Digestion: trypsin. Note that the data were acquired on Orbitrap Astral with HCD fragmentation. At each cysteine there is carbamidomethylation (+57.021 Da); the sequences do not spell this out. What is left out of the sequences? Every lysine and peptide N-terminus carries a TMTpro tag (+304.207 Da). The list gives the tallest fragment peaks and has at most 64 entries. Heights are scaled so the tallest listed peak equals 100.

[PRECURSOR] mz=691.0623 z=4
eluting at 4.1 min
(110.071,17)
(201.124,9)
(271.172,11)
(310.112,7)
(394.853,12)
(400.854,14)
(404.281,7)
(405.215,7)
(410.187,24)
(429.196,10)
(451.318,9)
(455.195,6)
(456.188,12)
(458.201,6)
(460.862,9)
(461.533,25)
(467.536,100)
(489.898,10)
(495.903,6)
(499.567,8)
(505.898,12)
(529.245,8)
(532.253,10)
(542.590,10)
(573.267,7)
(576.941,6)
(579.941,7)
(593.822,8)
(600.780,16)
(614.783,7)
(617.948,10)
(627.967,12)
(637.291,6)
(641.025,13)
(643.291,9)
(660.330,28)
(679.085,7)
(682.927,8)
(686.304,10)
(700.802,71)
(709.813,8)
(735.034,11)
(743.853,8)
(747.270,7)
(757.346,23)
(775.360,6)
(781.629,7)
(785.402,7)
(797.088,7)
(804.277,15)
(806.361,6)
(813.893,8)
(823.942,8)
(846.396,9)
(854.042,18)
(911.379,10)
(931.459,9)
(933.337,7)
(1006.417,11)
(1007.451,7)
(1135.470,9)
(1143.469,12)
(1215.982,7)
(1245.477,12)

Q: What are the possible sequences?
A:
1) VHTECCHGDLLECADDRADLA, probability 0.99

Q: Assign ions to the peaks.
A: immonium H = 110.071, b2++ = 271.172, internal HGD = 310.112, b1 = 404.281, b7+++ = 410.187, b8+++ = 429.196, internal ADDR = 458.201, b9+++ = 467.536, b7++ = 614.783, b8++ = 643.291, y6 = 660.330, b9++ = 700.802, b10++ = 757.346, y7 = 775.360, b11++ = 813.893, y8 = 846.396, b5 = 931.459, y9 = 1006.417, y10 = 1135.470

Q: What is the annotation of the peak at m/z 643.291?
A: The peak at m/z 643.291 is assigned to b8++, which represents the first 8 residues (VHTECCHG), charge 2+.

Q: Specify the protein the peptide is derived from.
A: Albumin (ALB, P02768), residues 265 to 285.